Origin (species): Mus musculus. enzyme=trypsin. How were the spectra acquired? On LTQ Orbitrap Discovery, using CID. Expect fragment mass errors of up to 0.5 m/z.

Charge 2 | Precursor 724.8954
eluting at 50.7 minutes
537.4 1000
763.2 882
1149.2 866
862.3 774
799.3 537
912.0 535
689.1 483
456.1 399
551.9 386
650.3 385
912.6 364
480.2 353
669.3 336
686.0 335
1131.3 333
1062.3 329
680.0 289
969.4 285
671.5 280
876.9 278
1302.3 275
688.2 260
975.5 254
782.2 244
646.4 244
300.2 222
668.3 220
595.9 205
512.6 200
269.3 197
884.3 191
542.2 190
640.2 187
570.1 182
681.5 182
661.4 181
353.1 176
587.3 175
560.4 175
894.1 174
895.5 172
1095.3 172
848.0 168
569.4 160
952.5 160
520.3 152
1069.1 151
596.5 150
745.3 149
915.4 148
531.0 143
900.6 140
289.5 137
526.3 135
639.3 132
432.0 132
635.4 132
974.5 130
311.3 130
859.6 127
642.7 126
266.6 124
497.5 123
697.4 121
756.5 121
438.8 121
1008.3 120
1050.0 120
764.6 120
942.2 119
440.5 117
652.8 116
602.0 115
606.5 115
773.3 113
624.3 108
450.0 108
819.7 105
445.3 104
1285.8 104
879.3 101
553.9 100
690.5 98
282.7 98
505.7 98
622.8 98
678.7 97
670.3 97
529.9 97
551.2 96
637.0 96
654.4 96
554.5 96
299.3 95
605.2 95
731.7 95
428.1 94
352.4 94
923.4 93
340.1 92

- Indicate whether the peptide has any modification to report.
  Yes: carbamidomethylation on the N-terminus.

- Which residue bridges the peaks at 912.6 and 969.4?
  The separation is 56.8, consistent with glycine (G) at residue mass 57.0.

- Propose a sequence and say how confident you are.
  - (cam)-NQSSLVLIGDAFK, 0.85

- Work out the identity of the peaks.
  - 456.1: b4-H2O
- 480.2: y4
- 537.4: y5
- 570.1: b5-NH3
- 587.3: b5
- 650.3: y6
- 686.0: b6
- 763.2: y7
- 782.2: b7-NH3
- 799.3: b7
- 862.3: y8
- 912.6: b8
- 969.4: b9
- 975.5: y9
- 1062.3: y10
- 1149.2: y11

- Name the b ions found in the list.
  b5, b6, b7, b8 and b9.